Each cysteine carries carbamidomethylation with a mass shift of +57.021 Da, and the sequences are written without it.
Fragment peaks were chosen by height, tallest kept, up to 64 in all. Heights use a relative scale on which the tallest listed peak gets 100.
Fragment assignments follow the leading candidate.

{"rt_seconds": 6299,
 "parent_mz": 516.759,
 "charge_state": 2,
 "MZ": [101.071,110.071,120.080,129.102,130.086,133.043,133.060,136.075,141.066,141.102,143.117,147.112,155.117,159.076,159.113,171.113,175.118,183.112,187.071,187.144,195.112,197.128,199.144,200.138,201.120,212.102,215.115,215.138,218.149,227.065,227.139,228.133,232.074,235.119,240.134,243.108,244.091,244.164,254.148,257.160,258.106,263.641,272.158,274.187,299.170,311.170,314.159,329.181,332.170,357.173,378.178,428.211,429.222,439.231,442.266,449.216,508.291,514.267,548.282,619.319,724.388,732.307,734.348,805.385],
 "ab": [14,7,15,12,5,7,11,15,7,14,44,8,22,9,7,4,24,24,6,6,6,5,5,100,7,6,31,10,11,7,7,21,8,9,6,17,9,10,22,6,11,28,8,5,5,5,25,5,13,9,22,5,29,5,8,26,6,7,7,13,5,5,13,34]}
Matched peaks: y1 (147.112) | y2 (218.149) | y3 (378.178) | y4 (449.216) | y5 (548.282) | y6 (619.319) | y7 (734.348) | y8 (805.385) | b2 (228.133) | b3 (299.170) | y1-H2O (129.102) | y1-NH3 (130.086) | y2-NH3 (201.120) | a2 (200.138) | int. ADA (258.106) | int. ADAV (357.173) | C(cam) immonium (133.043)
Peptide call: NIADAVACAK [99%]
Mods: only the fixed ones | Theoretical neutral mass: 1031.5070 Da | Intensity explained: 36% | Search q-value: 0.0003 | Source protein: Lysozyme C (LYZ, P61626) | Organism: Homo sapiens | Cleavage: one end was not made by the enzyme | Order taken from the database: N1-I2

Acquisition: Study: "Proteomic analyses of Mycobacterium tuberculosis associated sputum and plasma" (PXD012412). Species in the dataset: Mycobacterium tuberculosis and Homo sapiens. Sample details: extract: FASP tryptic digest. Protein cleavage by trypsin. Note that the data were acquired on Q Exactive with HCD fragmentation.